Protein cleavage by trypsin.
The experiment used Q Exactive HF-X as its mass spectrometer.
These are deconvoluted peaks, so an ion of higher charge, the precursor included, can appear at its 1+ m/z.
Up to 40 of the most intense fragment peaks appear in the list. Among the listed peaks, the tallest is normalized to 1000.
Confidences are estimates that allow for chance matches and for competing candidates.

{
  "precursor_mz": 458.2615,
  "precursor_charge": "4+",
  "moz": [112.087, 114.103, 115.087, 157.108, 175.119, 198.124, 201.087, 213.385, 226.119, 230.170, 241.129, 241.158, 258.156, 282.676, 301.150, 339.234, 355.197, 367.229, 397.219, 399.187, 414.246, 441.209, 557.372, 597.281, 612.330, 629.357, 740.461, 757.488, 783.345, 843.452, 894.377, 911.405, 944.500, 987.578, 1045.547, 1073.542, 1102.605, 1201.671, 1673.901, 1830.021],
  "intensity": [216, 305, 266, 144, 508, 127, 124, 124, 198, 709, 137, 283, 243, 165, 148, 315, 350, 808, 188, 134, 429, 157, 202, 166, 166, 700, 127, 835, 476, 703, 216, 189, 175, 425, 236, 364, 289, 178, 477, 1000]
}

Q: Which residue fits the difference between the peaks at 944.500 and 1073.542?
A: The interval measures 129.042 and matches glutamate (E), residue mass 129.043.

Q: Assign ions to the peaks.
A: [(175.12, "y1+"), (757.49, "y4+"), (987.58, "y6+"), (1102.61, "y7+"), (1201.67, "y8+"), (629.36, "b3+"), (843.45, "b5+"), (944.50, "b6+"), (1073.54, "b7+"), (157.11, "y1-H2O+"), (740.46, "y4-NH3+"), (612.33, "b3-NH3+"), (1045.55, "a7+"), (1830.02, "precursor+"), (112.09, "imm. R-NH3"), (230.17, "tag ion")]

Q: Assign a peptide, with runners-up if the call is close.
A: (+229.16)-RQDVDTEPQK(+229.16)R [very strong]

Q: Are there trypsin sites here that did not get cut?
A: The peptide has 2, after R1 and K10.